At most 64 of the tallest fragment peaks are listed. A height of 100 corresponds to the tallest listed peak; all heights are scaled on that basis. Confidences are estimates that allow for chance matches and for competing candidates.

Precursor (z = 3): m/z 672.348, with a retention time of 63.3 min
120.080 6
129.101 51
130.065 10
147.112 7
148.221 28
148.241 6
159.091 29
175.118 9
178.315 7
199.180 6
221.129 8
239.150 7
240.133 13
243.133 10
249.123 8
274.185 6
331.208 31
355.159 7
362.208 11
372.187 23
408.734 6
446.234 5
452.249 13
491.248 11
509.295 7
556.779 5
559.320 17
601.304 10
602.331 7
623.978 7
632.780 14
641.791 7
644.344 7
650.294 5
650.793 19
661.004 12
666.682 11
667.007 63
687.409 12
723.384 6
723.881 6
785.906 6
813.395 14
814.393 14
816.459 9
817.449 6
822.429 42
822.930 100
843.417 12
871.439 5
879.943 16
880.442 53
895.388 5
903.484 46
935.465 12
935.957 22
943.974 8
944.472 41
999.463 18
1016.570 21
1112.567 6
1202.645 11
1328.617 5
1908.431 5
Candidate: KQDPTGWWISEKLDGVR
ID confidence: confident, 99%
Intensity explained: 44%; Cleavages seen: 14 of 16; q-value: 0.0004; Measured neutral mass: 2014.022 Da; Stretches of unproven order: P4-T5, G6-W7
Fragment matches: 120.080 -> b2-H2O++, 159.091 -> immonium W, 175.118 -> y1, 239.150 -> b2-H2O, 240.133 -> b2-NH3, 274.185 -> y2, 331.208 -> y3, 355.159 -> b3-NH3, 372.187 -> b3, 408.734 -> y7++, 446.234 -> y4, 452.249 -> y8++, 556.779 -> b9++, 559.320 -> y5, 666.682 -> precursor-NH3+++, 687.409 -> y6, 723.384 -> y12++, 723.881 -> y12++ iso1, 813.395 -> b7, 814.393 -> b7 iso1, 816.459 -> y7, 822.429 -> y14++, 871.439 -> b15++, 879.943 -> y15++, 903.484 -> y8, 935.465 -> y16-NH3++, 943.974 -> y16++, 999.463 -> b8, 1016.570 -> y9, 1112.567 -> b9, 1202.645 -> y10, 1328.617 -> b11

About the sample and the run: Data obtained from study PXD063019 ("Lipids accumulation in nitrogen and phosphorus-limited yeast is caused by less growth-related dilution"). The study covers Yarrowia lipolytica and Rhodotorula toruloides. Cleaved with trypsin. Fragmented by HCD.